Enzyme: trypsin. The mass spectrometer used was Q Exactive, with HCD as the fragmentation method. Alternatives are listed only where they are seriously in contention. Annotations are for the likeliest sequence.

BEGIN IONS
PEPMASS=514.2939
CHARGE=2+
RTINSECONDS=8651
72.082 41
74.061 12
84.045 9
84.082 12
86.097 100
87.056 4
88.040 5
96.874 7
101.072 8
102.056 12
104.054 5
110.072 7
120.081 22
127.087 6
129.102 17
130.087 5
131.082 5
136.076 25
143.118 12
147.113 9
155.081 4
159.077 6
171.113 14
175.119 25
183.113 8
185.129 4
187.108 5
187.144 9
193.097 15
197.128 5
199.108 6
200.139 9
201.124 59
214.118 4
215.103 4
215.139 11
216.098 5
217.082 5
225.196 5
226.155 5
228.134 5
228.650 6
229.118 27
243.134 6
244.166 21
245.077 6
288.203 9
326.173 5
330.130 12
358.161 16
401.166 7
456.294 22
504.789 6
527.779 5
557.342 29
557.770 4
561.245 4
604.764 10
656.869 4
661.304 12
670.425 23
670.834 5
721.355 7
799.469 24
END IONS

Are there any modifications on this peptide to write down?
Yes, modified as follows: deamidation on N1.

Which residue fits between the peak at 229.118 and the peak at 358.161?
Subtraction gives 129.043, which matches the residue mass of glutamate (E) (129.043).

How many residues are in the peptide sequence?
It has 9 residues.

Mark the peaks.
{"y1 +R": 175.119, "y2 +L": 288.203, "y4 +PA": 456.294, "y4(2+)": 228.650, "y5 +T": 557.342, "y6 +I": 670.425, "y7 +E": 799.469, "b2 +N(deam)L": 229.118, "b3 +E": 358.161, "a1": 88.040, "a2": 201.124, "int. TP-CO": 171.113, "int. AL": 185.129, "int. IT-CO": 187.144, "int. IT-H2O": 197.128, "int. TP": 199.108, "int. IT": 215.139, "int. LE": 243.134, "imm(T)": 74.061, "imm(E-H2O)": 84.045, "imm(L/I)": 86.097, "imm(E)": 102.056}

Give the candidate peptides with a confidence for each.
1) N(deam)LEITPALR (confidence 98%)

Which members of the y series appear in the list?
y1, y2, y4, y5, y6 and y7.